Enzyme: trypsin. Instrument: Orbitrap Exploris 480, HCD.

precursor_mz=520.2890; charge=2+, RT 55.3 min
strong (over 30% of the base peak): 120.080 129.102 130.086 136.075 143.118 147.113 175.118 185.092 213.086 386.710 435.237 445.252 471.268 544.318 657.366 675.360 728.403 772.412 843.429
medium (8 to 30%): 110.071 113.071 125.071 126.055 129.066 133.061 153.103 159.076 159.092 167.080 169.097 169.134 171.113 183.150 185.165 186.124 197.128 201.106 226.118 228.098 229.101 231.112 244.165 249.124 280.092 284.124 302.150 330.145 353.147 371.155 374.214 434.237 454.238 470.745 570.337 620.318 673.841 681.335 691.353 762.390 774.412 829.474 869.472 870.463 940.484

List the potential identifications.
GIPPMVAGAAR
Certainty: confident, 99%

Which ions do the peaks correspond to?
435.237: y9++; 772.412: y8; 386.710: y8++; 175.118: y1; 143.118: a2; 544.318: y6; 445.252: y5; 675.360: y7; 869.472: y9; 374.214: y4; 171.113: b2; 153.103: b2-H2O
Probably co-isolated: EFAAWTGTR, charge 2, m/z 519.75; its peaks: 434.237: y4; 620.318: y5; 691.353: y6; 762.390: y7